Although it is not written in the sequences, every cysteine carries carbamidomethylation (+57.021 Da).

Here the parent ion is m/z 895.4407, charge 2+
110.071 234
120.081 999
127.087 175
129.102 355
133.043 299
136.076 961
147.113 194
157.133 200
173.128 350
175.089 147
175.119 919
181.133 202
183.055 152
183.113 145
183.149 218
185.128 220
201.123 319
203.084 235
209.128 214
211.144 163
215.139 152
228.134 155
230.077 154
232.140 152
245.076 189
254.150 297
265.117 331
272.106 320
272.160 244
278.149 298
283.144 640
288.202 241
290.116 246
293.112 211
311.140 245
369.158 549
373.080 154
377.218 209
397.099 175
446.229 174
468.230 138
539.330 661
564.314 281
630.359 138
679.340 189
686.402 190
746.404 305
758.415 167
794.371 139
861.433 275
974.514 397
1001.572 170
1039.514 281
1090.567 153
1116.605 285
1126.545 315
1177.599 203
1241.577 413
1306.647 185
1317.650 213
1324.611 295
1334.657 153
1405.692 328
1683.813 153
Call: YFYDNLLDTEVLER
Reliability: about even, 55%
Competing matches: none of these (about even, 45%)
Observed mass: 1788.867 Da
Ion assignments:
120.081 Imm-F
136.076 Imm-Y
175.119 y1
283.144 a2
311.140 b2
746.404 y6
861.433 y7
974.514 y8

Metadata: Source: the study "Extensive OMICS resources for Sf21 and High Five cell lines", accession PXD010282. The study covers Spodoptera frugiperda and Trichoplusia ni. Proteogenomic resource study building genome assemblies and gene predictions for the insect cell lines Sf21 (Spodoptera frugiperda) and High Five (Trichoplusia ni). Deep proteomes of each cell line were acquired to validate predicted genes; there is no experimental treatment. Experimental condition: strain: Sf21; material: cells; extract: tryptic peptides, high pH reversed-phase prefractionated; method: MaxQuant Andromeda peak list, HCD FTMS. enzyme=trypsin. Where isotope peaks gave a fragment's charge, it was converted to its singly charged m/z.